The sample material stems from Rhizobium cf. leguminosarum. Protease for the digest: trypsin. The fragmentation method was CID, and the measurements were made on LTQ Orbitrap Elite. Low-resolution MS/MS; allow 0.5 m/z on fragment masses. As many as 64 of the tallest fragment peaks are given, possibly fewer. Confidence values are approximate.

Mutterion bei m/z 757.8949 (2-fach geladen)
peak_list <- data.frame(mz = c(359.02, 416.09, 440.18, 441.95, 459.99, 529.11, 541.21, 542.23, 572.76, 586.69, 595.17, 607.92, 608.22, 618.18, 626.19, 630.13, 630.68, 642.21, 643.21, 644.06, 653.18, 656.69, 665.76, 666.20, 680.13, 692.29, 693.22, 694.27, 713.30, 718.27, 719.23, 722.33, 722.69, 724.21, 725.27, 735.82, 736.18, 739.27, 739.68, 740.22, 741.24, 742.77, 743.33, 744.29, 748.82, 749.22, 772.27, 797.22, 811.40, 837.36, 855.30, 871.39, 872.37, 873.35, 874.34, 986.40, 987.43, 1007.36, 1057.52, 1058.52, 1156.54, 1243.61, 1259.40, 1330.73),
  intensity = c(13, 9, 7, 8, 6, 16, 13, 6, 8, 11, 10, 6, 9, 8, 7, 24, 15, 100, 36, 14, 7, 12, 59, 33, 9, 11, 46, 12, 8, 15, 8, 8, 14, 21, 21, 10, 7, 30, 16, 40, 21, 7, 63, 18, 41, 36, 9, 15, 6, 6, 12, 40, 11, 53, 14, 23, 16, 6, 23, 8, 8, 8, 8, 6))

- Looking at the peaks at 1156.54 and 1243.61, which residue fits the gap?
  For a gap of 87.07, the match is serine (S), with residue mass 87.03.

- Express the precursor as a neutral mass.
  The calculation (m/z − 1.00728) × 2 returns 1513.775 Da.

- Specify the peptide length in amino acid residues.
  A total of 15 residues.

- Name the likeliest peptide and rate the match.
  ALASDADKTPSVSPR
Match confidence: high

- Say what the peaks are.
  359.02 = y3+; 529.11 = b6+; 586.69 = y11++; 626.19 = b7-H2O+; 630.13 = y12++; 642.21 = y6+; 643.21 = y6+ isotope; 665.76 = y13++; 722.33 = y14++; 725.27 = y7-H2O+; 743.33 = y7+; 744.29 = y7+ isotope; 748.82 = parent-H2O++; 772.27 = b8+; 855.30 = b9-H2O+; 871.39 = y8+; 872.37 = y8+ isotope; 873.35 = b9+; 874.34 = b9+ isotope; 986.40 = y9+; 987.43 = y9+ isotope; 1057.52 = y10+; 1058.52 = y10+ isotope; 1156.54 = b12+; 1243.61 = b13+; 1259.40 = y12+; 1330.73 = y13+

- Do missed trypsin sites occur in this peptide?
  1 missed: after K8.